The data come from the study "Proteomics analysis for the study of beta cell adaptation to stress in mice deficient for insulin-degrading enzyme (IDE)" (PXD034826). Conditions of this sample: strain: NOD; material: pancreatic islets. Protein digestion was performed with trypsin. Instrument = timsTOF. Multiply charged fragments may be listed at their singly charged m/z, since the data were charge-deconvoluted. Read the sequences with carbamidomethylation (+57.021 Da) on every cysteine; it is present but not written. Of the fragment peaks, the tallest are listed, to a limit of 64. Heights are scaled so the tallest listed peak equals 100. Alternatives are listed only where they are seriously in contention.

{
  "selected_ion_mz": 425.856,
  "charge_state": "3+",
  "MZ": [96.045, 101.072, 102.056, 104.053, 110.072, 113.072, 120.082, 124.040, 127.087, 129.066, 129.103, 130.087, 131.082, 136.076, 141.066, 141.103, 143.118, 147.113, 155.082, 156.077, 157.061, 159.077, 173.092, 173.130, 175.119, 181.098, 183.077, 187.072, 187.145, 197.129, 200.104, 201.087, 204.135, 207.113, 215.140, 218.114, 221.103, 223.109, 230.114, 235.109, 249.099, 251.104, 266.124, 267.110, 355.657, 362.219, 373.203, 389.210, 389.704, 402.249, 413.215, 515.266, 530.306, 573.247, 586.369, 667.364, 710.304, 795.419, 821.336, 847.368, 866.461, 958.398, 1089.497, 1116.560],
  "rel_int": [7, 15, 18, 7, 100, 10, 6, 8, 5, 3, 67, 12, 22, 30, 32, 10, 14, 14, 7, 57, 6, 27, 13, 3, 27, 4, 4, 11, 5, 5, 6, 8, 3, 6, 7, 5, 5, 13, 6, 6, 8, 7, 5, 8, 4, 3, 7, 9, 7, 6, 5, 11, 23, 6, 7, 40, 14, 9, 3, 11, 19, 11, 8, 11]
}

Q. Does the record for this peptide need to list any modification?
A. No, there is none to report.

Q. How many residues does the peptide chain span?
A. Peptide length = 11 residues.

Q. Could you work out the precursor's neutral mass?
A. (m/z − 1.00728) × 3 = 1274.546 Da.

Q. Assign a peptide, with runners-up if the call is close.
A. GEIEHHCSGLH
Assignment confidence: 99%

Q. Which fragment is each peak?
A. 156.077 (y1) | 413.215 (y4) | 207.113 (y4^2) | 573.247 (y5) | 710.304 (y6) | 355.657 (y6^2) | 847.368 (y7) | 1089.497 (y9) | 187.072 (b2) | 958.398 (y8-18) | 159.077 (a2) | 102.056 (imm. E) | 110.072 (imm. H)

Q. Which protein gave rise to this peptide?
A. Golgi apparatus protein 1 (Glg1, Q61543), residues 442 to 452.

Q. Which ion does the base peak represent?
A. m/z: 110.072 | Ion: imm. H | Description: the immonium ion of histidine

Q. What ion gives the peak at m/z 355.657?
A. At m/z 355.657: y6^2, corresponding to the last 6 residues (HCSGLH), charge 2+.